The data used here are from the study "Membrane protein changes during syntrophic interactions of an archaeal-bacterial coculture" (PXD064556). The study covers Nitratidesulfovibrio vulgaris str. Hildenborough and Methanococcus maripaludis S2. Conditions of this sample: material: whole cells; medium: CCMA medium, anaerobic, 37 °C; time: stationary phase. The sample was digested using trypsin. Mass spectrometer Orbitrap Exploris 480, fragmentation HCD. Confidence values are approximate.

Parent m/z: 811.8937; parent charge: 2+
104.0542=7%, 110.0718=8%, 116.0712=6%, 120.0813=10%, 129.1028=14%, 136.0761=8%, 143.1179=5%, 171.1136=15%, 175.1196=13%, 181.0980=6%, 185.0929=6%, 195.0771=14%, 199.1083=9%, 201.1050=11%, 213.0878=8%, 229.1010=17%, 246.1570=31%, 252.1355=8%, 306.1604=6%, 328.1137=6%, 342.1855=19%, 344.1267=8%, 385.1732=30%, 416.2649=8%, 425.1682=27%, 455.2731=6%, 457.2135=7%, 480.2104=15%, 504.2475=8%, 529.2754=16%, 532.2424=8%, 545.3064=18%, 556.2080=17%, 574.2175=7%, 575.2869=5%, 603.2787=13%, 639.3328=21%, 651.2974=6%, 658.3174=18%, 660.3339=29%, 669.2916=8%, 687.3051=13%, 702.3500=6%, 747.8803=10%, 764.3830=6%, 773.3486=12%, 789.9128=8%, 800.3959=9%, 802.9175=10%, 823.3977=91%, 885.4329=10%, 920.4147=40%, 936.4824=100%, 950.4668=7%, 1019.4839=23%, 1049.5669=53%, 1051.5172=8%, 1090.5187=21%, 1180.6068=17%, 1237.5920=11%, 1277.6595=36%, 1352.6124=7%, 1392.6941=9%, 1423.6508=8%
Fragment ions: 104.0542 [M immonium], 136.0761 [Y immonium], 143.1179 [int AV-CO], 171.1136 [int AV], 175.1196 [y1], 201.1050 [int PM-CO], 213.0878 [b2-H2O], 229.1010 [int PM], 246.1570 [y2], 328.1137 [b3-H2O], 342.1855 [int PML], 344.1267 [int DPM], 416.2649 [y4], 425.1682 [b4-H2O], 455.2731 [int PMLL], 457.2135 [int DPML], 545.3064 [y5], 556.2080 [b5-H2O], 574.2175 [b5], 639.3328 [y11^2], 660.3339 [y6], 669.2916 [b6-H2O], 687.3051 [b6], 800.3959 [b7], 823.3977 [y7], 936.4824 [y8], 1049.5669 [y9], 1180.6068 [y10], 1277.6595 [y11], 1392.6941 [y12]
Call: ETDPMLLYDEAVAR (99%)
Modifications: none
Mass error: +4.4 ppm
Explained intensity: 62%
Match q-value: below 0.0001
Protein: Uncharacterized protein (DVU_0401, Q72F14)
Residues: 161-174
Organism: Nitratidesulfovibrio vulgaris
Order not shown by the fragments: E1-T2, A11-V12